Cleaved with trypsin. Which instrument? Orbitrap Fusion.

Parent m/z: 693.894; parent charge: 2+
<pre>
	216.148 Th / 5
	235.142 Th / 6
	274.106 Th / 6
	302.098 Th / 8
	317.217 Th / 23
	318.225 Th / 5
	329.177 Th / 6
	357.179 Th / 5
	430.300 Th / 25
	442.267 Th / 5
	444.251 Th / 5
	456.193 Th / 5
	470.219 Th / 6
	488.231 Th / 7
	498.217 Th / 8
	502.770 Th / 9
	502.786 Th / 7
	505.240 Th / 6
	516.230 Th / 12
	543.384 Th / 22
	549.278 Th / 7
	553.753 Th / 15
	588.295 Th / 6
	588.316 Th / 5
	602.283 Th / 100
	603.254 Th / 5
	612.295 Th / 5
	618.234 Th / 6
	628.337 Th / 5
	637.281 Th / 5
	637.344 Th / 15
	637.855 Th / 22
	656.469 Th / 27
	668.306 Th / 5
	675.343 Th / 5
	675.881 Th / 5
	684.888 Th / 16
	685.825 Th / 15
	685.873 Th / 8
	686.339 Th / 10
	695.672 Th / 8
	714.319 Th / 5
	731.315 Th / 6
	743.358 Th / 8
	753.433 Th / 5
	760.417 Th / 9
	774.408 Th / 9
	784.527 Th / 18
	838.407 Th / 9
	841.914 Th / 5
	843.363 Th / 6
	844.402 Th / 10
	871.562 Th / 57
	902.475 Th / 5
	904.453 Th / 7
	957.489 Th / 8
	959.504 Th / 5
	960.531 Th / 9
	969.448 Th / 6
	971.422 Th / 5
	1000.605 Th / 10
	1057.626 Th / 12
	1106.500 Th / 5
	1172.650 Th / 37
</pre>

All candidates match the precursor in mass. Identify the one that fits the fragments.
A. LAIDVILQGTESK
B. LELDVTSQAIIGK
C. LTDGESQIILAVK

Candidate C.

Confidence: 0.99
Explained peaks:
317.217 y3
430.300 y4
543.384 y5
656.469 y6
784.527 y7
871.562 y8
1000.605 y9
1057.626 y10
1172.650 y11
637.344 y12++
516.230 b5
603.254 b6
731.315 b7
844.402 b8
957.489 b9
628.337 y12-H2O++
498.217 b5-H2O
488.231 a5
684.888 prec-H2O++
302.098 int DGE
442.267 int SQII